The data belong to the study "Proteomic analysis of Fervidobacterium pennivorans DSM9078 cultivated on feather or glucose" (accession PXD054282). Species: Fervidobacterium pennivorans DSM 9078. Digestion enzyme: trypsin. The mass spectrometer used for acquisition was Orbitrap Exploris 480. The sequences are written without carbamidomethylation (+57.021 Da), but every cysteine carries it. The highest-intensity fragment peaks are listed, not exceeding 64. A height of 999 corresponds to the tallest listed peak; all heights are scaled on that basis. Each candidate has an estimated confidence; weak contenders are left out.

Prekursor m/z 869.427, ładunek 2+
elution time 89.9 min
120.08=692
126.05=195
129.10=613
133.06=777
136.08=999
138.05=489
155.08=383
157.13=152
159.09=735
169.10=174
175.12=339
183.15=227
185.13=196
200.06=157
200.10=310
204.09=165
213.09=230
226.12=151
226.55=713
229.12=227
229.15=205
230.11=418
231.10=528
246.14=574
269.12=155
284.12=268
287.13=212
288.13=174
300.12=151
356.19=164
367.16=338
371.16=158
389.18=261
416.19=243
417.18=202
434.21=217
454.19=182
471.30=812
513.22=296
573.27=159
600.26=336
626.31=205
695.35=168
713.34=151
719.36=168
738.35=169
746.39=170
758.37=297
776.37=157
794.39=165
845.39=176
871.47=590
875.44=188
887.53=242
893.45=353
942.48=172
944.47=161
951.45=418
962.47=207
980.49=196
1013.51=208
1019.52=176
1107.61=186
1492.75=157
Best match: QASFVGFGVSPDATQLN
Probability correct: 99%
Modifications: none
Theoretical neutral mass: 1736.8370 Da
Bonds covered: 8 of 16
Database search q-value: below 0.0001
Protein: Fervidolysin (fls, Q93LQ6)
Residues: 563-579
Taxon: Fervidobacterium pennivorans
Specificity: one end was not made by the enzyme
What each peak is:
120.08,imm. F
133.06,y1
200.10,b2
229.12,y2-NH3
246.14,y2
269.12,b3-H2O
284.12,int. PDA
287.13,b3
300.12,int. SPD
356.19,y3-H2O
416.19,b4-H2O
417.18,b4-NH3
434.21,b4
573.27,b6-NH3
626.31,int. PDATQL
719.36,b7-H2O
758.37,y7
776.37,b8-H2O
794.39,b8
845.39,y8
875.44,b9-H2O
893.45,b9
944.47,y9
962.47,b10-H2O
980.49,b10